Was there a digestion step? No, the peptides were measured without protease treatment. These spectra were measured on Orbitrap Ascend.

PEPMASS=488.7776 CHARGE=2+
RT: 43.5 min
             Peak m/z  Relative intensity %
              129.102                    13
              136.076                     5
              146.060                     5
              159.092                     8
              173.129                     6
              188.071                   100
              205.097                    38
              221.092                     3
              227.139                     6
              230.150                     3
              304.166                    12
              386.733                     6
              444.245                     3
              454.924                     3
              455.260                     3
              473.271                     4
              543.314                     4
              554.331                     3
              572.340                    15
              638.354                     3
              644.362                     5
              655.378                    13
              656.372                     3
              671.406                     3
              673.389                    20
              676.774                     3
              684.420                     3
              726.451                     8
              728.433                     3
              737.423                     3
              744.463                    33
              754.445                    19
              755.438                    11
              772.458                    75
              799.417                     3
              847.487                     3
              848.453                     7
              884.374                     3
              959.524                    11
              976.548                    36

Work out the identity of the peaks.
205.097 (y1) | 304.166 (y2) | 848.453 (y7) | 230.150 (b2) | 473.271 (b4) | 572.340 (b5) | 673.389 (b6) | 772.458 (b7) | 386.733 (b7++) | 455.260 (b4-H2O) | 554.331 (b5-H2O) | 655.378 (b6-H2O) | 754.445 (b7-H2O) | 755.438 (b7-NH3) | 744.463 (a7) | 976.548 (prec) | 444.245 (int(TKDV)) | 159.092 (imm. W)

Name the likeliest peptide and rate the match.
KTKDVTVW
Estimated confidence: 0.99